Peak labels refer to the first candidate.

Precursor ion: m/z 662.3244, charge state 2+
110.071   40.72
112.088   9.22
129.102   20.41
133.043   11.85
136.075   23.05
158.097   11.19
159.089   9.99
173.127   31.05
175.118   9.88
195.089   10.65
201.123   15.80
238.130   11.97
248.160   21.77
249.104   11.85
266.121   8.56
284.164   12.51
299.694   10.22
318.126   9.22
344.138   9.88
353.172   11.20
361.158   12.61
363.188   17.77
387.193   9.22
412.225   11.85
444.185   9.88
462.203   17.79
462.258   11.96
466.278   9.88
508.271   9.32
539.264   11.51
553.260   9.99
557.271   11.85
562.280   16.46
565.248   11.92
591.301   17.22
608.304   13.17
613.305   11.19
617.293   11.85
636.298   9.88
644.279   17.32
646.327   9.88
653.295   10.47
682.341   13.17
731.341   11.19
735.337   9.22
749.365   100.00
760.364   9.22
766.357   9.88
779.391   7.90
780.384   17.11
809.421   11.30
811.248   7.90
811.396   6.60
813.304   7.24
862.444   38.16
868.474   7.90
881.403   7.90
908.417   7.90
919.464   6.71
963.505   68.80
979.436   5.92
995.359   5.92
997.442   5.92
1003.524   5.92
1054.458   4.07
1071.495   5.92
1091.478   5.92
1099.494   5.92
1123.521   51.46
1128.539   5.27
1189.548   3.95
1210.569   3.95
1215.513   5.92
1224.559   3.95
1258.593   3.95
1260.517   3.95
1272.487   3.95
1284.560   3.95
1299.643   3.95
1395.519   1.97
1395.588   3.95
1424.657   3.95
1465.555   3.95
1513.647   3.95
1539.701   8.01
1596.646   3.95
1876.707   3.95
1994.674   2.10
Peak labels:
129.102: y1-H2O+
133.043: imm(C(cam))
173.127: a2+
201.123: b2+
248.160: y2+
361.158: b3+
363.188: y3+
444.185: b4-H2O+
462.203: b4+
462.258: y4+
553.260: y10-H2O++
557.271: b5-H2O+
562.280: y10++
591.301: y5+
749.365: y7+
862.444: y8+
963.505: y9+
1123.521: y10+
Ranking:
#1 SLC[Carbamidomethyl]TISAEVDTK (high, 99%)
PTMs: carbamidomethylation on C3; Chemical formula: C54H94N14O22S; Calculated monoisotopic mass: 1322.6388 Da; Explained intensity: 44%; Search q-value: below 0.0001; Order not fixed by the main ion series: S1-L2, S6-A7, T11-K12

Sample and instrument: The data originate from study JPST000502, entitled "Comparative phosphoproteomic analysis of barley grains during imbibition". Sample conditions: organism: Hordeum vulgare; strain: Golden Promise; material: embryo; extract: phosphopeptide enrichment (HAMMOC, titania). Peptides were generated by digestion with trypsin. The instrument was TripleTOF 5600.